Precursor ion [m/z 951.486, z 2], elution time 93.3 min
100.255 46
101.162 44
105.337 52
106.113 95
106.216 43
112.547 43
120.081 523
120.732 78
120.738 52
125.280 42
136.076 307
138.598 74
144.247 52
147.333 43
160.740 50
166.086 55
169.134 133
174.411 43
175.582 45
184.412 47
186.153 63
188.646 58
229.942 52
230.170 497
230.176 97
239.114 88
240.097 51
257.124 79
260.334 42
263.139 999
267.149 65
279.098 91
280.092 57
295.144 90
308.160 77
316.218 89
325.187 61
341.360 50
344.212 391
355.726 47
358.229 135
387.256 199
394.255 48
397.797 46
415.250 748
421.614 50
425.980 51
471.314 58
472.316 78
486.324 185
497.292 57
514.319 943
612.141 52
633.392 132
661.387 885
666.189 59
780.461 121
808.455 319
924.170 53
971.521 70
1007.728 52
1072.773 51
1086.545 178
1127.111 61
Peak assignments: 120.081 immonium F, 136.076 immonium Y, 166.086 y1, 230.170 intact tag, 257.124 internal QQ, 263.139 y2, 267.149 internal FF-CO, 279.098 internal YD, 295.144 internal FF, 316.218 a1, 325.187 internal QPV, 344.212 b1, 387.256 a2, 415.250 b2, 486.324 a3, 497.292 b3-NH3, 514.319 b3, 633.392 a4, 661.387 b4, 780.461 a5, 808.455 b5, 971.521 b6, 1086.545 b7
Candidate sequences:
#1 (tmt)-NAVFFYDTQQPVPF (99%)
Chemical formula: C89[13C]4H129N18[15N]O24; Calculated mass: 1900.9562 Da; Explained intensity: 74%; Cleavages seen: 9 of 13; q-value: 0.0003; Precursor neutral mass: 1900.957 Da

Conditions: Species: Drosophila melanogaster. The protease here was trypsin. Which fragmentation method? HCD.